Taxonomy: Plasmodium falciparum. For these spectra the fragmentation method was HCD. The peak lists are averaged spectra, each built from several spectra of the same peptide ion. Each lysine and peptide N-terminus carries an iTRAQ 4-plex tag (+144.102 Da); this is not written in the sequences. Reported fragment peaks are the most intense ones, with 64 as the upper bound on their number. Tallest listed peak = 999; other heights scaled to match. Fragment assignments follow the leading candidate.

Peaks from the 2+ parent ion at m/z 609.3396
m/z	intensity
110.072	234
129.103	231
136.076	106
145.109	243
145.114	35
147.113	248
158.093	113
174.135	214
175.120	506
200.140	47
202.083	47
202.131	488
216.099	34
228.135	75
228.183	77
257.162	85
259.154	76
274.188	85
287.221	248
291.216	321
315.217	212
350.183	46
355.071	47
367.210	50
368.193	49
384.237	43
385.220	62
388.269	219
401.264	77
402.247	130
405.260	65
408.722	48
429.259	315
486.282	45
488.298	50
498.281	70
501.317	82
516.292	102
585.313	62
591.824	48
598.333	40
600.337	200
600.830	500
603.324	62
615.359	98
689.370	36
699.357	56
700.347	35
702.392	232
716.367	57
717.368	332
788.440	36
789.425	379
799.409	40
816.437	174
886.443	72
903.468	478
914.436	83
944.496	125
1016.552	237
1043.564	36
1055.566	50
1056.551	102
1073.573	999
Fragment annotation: 145.109 tag ion, 158.093 y1-NH3, 174.135 a1, 175.120 y1, 200.140 internal-LN-CO, 202.083 internal-NS, 202.131 b1, 228.135 internal-LN, 257.162 y2-NH3, 274.188 y2, 287.221 a2, 315.217 b2, 384.237 y3-H2O, 385.220 y3-NH3, 401.264 a3, 402.247 y3, 429.259 b3, 488.298 a4, 498.281 b4-H2O, 501.317 y4, 516.292 b4, 585.313 b5-H2O, 598.333 y5-NH3, 600.337 precursor-H2O++, 600.830 precursor-NH3++, 603.324 b5, 615.359 y5, 689.370 a6, 699.357 b6-H2O, 700.347 b6-NH3, 702.392 y6, 717.368 b6, 788.440 a7, 789.425 y7, 799.409 b7-NH3, 816.437 b7, 886.443 y8-NH3, 903.468 y8, 944.496 b8, 1016.552 y9, 1043.564 b9
Rank 1: GLNSSNVQVR
P(correct): 0.99
Other possibilities: -
Mods: only the fixed ones; Elemental formula: C47[13C]3H88N17[15N]O17; Monoisotopic mass: 1216.6646 Da; Share of listed intensity explained: 67%; Backbone bonds with an ion: 9 of 9